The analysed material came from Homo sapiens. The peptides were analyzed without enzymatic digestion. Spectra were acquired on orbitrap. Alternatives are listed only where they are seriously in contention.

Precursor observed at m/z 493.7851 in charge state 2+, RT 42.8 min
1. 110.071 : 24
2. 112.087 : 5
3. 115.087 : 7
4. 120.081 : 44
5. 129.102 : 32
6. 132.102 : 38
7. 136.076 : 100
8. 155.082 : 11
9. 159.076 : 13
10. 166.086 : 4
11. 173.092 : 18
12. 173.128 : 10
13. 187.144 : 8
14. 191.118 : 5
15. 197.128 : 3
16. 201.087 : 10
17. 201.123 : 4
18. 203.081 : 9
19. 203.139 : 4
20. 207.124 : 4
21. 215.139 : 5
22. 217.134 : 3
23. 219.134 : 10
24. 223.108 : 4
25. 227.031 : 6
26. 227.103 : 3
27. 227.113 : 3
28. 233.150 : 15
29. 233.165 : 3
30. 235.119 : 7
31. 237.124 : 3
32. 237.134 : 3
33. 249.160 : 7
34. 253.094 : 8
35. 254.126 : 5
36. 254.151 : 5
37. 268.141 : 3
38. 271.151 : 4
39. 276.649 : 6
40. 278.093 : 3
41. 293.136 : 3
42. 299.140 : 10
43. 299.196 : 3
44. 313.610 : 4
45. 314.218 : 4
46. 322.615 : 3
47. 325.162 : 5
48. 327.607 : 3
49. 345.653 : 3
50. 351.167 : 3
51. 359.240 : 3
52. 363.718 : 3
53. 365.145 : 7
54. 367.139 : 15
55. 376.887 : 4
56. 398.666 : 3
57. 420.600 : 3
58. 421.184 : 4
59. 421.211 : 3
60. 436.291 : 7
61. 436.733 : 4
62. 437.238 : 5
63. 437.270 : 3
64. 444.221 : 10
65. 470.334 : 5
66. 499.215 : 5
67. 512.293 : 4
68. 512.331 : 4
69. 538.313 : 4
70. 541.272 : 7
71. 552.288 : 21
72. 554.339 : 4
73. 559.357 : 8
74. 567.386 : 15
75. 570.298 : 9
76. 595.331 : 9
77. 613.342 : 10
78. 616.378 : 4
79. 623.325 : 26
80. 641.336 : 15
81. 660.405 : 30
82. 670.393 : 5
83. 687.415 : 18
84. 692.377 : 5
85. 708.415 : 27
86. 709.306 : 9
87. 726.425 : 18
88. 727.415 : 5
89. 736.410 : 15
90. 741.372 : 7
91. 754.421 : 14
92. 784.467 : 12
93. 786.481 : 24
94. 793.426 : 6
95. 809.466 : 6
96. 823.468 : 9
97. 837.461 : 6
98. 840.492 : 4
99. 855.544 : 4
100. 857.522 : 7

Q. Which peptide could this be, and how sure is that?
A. EAVNRAITI
Match probability: 0.99

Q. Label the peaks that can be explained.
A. 112.087 is imm(R-NH3); 132.102 is y1; 173.092 is a2; 201.087 is b2; 215.139 is y2-H2O; 233.150 is y2; 276.649 is b5-H2O²⁺; 552.288 is b5-H2O; 570.298 is b5; 613.342 is a6; 623.325 is b6-H2O; 641.336 is b6; 670.393 is y6-NH3; 687.415 is y6; 726.425 is a7; 736.410 is b7-H2O; 754.421 is b7; 786.481 is y7; 837.461 is b8-H2O; 840.492 is y8-NH3; 857.522 is y8